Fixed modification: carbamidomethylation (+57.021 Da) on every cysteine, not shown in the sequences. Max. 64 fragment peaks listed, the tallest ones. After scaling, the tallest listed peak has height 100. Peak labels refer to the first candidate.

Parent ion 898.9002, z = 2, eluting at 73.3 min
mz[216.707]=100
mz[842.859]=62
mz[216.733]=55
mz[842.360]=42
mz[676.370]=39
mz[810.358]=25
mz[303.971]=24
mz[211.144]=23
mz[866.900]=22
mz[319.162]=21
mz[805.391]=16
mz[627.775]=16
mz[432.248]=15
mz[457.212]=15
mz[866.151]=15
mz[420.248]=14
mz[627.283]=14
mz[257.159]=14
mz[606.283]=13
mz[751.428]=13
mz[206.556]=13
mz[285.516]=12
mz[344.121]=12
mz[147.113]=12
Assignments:
147.113  y(1) +K
319.162  y(3) +GD
432.248  y(4) +L
676.370  y(6) +PF
842.360  y(14)++
211.144  b(2) +IP
457.212  b(4) +MD
810.358  y(14)-CH4SO++
866.900  p-CH4SO++
842.859  y(14)++ 13C
Peptide: IPMDMM[Oxidation]EQEPFLGDK
Estimated probability: 0.70
Next best: IPMDM[Oxidation]MEQEPFLGDK (confidence 0.30)
Same sequence; the site is what is uncertain.
Source protein: Solute carrier family 4 member 4a isoform X3 (slc4a4a, A0AC58JKB9)
Residues: 1118-1132
Protein's organism: Danio rerio
Neutral mass: 1795.786 Da

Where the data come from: The sample analysed here came from Danio rerio. Conditions of this sample: material: photoreceptor outer segments (retina); genotype: bbs1 knockout; time: adult, 5 months; extract: sucrose gradient enriched outer segments. Digestion: trypsin. Instrument and fragmentation method: Q Exactive HF, HCD.